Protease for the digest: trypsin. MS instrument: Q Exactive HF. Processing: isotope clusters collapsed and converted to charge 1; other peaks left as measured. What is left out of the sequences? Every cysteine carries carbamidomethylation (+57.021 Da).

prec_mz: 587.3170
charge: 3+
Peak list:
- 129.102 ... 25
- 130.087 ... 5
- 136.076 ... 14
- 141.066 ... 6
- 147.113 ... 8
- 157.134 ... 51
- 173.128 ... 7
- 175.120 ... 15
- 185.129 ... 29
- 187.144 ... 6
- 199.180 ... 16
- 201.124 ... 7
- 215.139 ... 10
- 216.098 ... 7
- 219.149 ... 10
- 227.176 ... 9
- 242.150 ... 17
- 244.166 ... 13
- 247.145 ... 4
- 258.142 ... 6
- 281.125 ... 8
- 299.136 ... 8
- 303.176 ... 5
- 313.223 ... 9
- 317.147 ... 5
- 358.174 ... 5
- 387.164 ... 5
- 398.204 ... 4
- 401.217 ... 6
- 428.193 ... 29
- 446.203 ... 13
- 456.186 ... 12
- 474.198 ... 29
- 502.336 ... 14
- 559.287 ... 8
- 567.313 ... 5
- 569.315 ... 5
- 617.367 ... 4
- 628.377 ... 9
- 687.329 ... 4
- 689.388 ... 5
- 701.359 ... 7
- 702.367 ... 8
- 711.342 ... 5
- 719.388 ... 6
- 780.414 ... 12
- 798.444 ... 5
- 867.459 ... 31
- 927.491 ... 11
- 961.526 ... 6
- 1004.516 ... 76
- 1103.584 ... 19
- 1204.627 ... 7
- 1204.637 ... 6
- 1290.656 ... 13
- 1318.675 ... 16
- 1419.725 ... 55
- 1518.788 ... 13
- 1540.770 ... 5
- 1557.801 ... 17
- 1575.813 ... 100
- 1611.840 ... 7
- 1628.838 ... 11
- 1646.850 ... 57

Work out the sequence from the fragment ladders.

The precursor at m/z 587.3170 with charge 3+ has a neutral mass of 1758.929 Da.

y series, C-terminal end first, starting from the mass of water plus a proton (19.018):
y1 175.120: +156.102 = R
y? 502.336: +327.216 = a gap, left open
y? 617.367: +115.031 = D
y? 867.459: +250.092 = possibly S + Y (order not shown)
y? 1004.516: +137.057 = H
y? 1103.584: +99.068 = V
y? 1204.637: +101.053 = T
y? 1318.675: +114.038 = N
y? 1419.725: +101.050 = T
y? 1518.788: +99.063 = V
y? 1575.813: +57.025 = G
y? 1646.850: +71.037 = A
Between the last y ion and the whole peptide (MH+): 113.09 = L/I

b-ion ladder, read starting at the N-terminus, from a single proton (1.007):
b2 185.129: +184.122 = possibly A + L/I (order not shown)
b3 242.150: +57.021 = G

The steps fix LAGVTNTVH(250.092 Da)D(327.216 Da)R, where a mass stands for residues that they leave open. Leu and Ile weigh the same, so both are written L.

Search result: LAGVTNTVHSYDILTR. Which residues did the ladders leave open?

The gap of 250.092 is SY, calculated 250.095.
The gap of 327.216 is ILT, calculated 327.216.
Calculated mass 1758.926 Da; observed 1758.929 Da.

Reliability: 0.99
Matched peaks: immonium Y at 136.076, a2+ at 157.134, VT-CO internal at 173.128, y1+ at 175.120, b2+ at 185.129, LT-CO internal at 187.144, IL-CO internal at 199.180, VT internal at 201.124, LT internal at 215.139, TN internal at 216.098, IL internal at 227.176, b3+ at 242.150, TNT-H2O internal at 299.136, TNT internal at 317.147, y4+ at 502.336, y5+ at 617.367, y12-H2O++ at 701.359, y7+ at 867.459, y8+ at 1004.516, y9+ at 1103.584, y10+ at 1204.637, y11+ at 1318.675, y12+ at 1419.725, y13+ at 1518.788, y14-H2O+ at 1557.801, y14+ at 1575.813, y15-H2O+ at 1628.838, y15+ at 1646.850